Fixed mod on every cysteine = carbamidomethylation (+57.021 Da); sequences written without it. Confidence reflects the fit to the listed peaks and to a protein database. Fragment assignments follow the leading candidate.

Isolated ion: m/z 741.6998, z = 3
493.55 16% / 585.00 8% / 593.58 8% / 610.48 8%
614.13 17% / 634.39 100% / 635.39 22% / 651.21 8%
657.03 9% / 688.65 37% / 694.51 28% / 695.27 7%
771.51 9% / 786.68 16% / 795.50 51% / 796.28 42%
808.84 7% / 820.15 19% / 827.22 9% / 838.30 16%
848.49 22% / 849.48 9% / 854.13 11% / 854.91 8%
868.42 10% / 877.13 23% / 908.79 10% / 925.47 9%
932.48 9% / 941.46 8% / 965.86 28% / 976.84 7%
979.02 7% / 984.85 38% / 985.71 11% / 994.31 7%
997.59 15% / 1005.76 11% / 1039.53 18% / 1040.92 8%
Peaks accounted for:
mz,ion
634.39,y5
795.50,b14++
984.85,y16++
688.65,b12++
694.51,a7 or y17+++
965.86,b17++
635.39,y5 isotope
848.49,y7
820.15,y13++
614.13,y10++
786.68,b14-H2O++
493.55,y8++
997.59,b9
908.79,b16++
849.48,y7 isotope
657.03,y16+++
585.00,y14+++
1040.92,y17++
Peptide matches:
* AALSELHCDKLHVDPENFK (99%)
PTMs: only the fixed ones; Chemical formula: C97H151N27O31S; Monoisotopic mass: 2222.0790 Da; Precursor mass error: -0.6 ppm; Share of listed intensity explained: 64%; Cleavages seen: 10 of 18; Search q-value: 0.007; From protein: Hemoglobin subunit beta (HBB, P02070); Location: 85-103; Taxon: Bos taurus; Neutral mass: 2222.078 Da

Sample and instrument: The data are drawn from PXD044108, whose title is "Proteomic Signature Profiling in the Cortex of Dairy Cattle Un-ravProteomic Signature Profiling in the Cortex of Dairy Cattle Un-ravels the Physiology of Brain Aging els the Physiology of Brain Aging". Derived from Bos taurus. Sample conditions: material: brain cortex; health: healthy; treatment: aged (16-24 years). The protein sample was treated with trypsin for digestion. Spectra from LTQ Orbitrap, fragmentation method CID. The fragment scans are low resolution (about ±0.5 m/z).